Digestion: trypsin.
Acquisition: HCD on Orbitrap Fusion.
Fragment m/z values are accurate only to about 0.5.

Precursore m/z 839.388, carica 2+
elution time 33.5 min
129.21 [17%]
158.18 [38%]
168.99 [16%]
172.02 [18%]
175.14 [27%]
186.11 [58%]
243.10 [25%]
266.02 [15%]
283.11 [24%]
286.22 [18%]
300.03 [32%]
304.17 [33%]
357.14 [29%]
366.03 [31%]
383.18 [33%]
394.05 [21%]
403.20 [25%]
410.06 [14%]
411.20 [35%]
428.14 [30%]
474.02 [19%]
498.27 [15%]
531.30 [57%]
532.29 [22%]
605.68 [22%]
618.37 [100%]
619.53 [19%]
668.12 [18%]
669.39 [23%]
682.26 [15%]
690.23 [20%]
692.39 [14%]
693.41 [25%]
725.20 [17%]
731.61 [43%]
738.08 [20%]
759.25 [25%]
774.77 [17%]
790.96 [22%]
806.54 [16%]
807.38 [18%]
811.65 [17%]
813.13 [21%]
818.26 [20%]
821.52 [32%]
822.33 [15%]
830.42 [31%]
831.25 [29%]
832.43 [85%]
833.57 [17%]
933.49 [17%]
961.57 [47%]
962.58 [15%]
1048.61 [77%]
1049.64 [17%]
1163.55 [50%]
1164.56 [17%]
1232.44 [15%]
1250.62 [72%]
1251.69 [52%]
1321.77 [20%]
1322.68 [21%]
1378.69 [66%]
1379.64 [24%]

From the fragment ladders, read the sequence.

The precursor at m/z 839.388 with charge 2+ has a neutral mass of 1676.761 Da.

Starting from water plus a proton (19.018), the y series reads from the C-terminus:
y1 175.14: +156.12 = R
y2 304.17: +129.03 = E
y3 403.20: +99.03 = V
y(n) 531.30: +128.10 = a mass that would fit K/Q, or A + G
y(n) 618.37: +87.07 = S
y(n) 731.61: +113.24 = L/I
y(n) 832.43: +100.82 = T
y(n) 961.57: +129.14 = E
y(n) 1048.61: +87.04 = S
y(n) 1163.55: +114.94 = D
y(n) 1250.62: +87.07 = S
y(n) 1321.77: +71.15 = A
y(n) 1378.69: +56.92 = G
Intact peptide (MH+) less the final y ion: 299.08 = a mass that would fit L/I + W

b ions, from the N-terminus, starting at a proton (1.007):
b2 186.11: +185.10 = a mass that would fit A + N, or G + K/Q
b3 300.03: +113.92 = N
b4 357.14: +57.11 = G
b5 428.14: +71.00 = A

Reading, N- to C-terminus: {185.10}NGASDSETLS{128.10}VER (unresolved stretches are given as masses). Leu and Ile weigh the same, so both are written L.

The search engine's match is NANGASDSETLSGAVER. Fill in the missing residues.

Gap 185.10 -> NA (185.080)
Gap 128.10 -> GA (128.059)
Its calculated mass is 1676.760 Da, and the precursor gives 1676.761.

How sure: almost certain
Ions assigned:
ion	m/z
y1	175.14
y2	304.17
y3	403.20
y5	531.30
y6	618.37
y7	731.61
y8	832.43
y9	961.57
y10	1048.61
y11	1163.55
y12	1250.62
y13	1321.77
y14	1378.69
b2	186.11
b3	300.03
b4	357.14
b5	428.14
y2-H2O	286.22
b2-NH3	168.99
b3-NH3	283.11
b5-NH3	411.20
b6-NH3	498.27
a2	158.18
prec-H2O²⁺	830.42
y5 iso1	532.29
y6 iso1	619.53
y8 iso1	833.57
y9 iso1	962.58
y10 iso1	1049.64
y11 iso1	1164.56
y12 iso1	1251.69
y14 iso1	1379.64